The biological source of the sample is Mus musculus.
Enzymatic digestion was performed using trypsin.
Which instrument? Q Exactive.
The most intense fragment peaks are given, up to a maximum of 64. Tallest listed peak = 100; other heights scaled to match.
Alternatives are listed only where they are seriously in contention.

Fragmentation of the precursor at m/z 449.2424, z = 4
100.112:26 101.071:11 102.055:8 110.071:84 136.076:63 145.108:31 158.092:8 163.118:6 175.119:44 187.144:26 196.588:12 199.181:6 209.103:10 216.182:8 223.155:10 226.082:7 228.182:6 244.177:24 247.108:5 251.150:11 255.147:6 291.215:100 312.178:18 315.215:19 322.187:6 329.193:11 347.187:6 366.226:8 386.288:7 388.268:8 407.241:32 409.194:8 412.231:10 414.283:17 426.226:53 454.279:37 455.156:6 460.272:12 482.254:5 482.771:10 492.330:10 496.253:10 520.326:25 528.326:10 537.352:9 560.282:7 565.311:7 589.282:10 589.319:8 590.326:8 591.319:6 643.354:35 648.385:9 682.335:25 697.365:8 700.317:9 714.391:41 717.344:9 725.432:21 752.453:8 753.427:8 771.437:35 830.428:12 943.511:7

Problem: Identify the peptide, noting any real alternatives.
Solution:
1. [iTRAQ4plex]-VAVNDAHLLQYNHR (almost certain, 99%)

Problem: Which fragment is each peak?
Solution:
m/z 101.071: immonium Q
m/z 110.071: immonium H
m/z 136.076: immonium Y
m/z 145.108: intact tag
m/z 158.092: y1-17
m/z 175.119: y1
m/z 209.103: AH internal
m/z 216.182: a1
m/z 223.155: HL-28 internal
m/z 244.177: b1
m/z 251.150: HL internal
m/z 312.178: y2
m/z 315.215: b2
m/z 322.187: AHL internal
m/z 386.288: a3
m/z 409.194: y3-17
m/z 414.283: b3
m/z 482.771: b8(2+)
m/z 528.326: b4
m/z 589.282: y4
m/z 643.354: b5
m/z 682.335: y11-17(2+)
m/z 697.365: b6-17
m/z 700.317: y5-17
m/z 714.391: b6
m/z 717.344: y5
m/z 830.428: y6
m/z 943.511: y7

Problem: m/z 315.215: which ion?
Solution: The ion b2 accounts for m/z 315.215: the first 2 residues (VA), charge 1+.

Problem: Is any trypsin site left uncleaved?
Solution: No, none.